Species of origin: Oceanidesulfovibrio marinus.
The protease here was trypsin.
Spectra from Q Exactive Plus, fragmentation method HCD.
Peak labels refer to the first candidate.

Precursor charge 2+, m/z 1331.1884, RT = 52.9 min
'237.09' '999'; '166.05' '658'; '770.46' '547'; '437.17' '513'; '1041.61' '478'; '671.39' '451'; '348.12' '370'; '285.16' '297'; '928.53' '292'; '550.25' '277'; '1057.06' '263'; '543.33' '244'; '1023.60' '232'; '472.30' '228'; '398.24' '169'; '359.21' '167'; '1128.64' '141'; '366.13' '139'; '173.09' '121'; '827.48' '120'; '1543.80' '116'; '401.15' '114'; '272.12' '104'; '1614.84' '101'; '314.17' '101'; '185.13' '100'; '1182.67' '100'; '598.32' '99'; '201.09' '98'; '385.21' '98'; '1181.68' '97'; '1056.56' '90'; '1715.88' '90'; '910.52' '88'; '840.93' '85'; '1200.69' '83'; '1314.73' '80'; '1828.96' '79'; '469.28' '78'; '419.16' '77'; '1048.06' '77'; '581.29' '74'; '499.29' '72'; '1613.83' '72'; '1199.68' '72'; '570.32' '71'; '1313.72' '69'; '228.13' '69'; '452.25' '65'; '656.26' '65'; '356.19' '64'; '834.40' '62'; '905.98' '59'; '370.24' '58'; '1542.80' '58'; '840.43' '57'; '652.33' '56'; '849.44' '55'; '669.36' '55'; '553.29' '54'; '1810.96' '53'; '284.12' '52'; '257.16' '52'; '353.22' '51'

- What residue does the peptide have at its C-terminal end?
  M, that is, methionine.

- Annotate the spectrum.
  y1+ +M[+15.9949] 166.05
y2+ +A 237.09
y3+ +E 366.13
y4+ +A 437.17
y5+ +I 550.25
y8+ +GNI 834.40
b1+ +[+229.1629]-E 359.21
b2+ +I 472.30
b3+ +A 543.33
b4+ +Q 671.39
b5+ +V 770.46
b6+ +G 827.48
b7+ +T 928.53
b8+ +I 1041.61
b9+ +S 1128.64
b10+ +A 1199.68
b11+ +N 1313.72
b13+ +ND 1542.80
b14+ +A 1613.83
y2-CH4SO+ 173.09
y3-H2O+ 348.12
y4-H2O+ 419.16
b7-H2O+ 910.52
b8-H2O+ 1023.60
b10-H2O+ 1181.68
int IA 185.13
int AE 201.09
int QV 228.13
int AEA 272.12
int QVG 285.16
int IAE 314.17
int AQVG 356.19
int IAEA 385.21
int IGNI 398.24
b10-H2O+ isotope 1182.67
b10+ isotope 1200.69
b11+ isotope 1314.73
b14+ isotope 1614.84

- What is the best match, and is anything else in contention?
  [+229.1629]-EIAQVGTISANNDATIGNIIAEAM[+15.9949] [0.99]

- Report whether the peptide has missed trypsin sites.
  None.